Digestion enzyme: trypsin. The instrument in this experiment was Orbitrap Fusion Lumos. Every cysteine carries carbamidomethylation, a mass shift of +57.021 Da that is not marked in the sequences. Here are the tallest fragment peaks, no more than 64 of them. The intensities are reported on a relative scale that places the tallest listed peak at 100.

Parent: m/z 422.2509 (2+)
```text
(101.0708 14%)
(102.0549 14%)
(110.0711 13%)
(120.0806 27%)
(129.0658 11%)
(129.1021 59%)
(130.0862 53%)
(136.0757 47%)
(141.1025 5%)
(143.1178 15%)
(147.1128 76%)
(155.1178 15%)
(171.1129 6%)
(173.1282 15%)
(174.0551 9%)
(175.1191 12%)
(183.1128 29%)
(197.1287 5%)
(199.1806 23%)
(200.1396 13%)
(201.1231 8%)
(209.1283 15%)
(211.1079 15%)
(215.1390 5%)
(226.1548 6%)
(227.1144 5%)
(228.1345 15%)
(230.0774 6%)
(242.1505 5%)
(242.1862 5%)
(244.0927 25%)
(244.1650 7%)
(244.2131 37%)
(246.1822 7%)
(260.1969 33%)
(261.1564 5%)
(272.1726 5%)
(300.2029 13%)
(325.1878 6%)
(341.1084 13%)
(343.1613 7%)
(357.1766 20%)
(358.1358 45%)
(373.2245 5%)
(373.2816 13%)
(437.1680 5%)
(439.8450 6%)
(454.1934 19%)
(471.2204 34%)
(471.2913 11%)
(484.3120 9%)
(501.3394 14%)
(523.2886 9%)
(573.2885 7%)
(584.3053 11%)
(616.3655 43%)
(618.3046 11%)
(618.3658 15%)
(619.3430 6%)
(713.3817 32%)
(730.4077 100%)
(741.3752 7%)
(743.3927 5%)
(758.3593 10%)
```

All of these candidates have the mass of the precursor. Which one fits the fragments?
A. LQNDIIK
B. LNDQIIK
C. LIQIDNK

B = LNDQIIK.

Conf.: 99%
Assignments: 101.0708 Imm-Q | 129.1021 y(1)-18 | 130.0862 y(1)-17 | 147.1128 y(1) | 200.1396 a(2) | 211.1079 b(2)-17 | 228.1345 b(2) | 230.0774 internal ND | 242.1505 internal QI | 242.1862 y(2)-18 | 244.0927 internal DQ | 260.1969 y(2) | 343.1613 b(3) | 357.1766 internal DQI | 358.1358 internal NDQ | 373.2816 y(3) | 454.1934 b(4)-17 | 471.2204 b(4) | 484.3120 y(4)-17 | 501.3394 y(4) | 584.3053 b(5) | 616.3655 y(5) | 713.3817 y(6)-17 | 730.4077 y(6)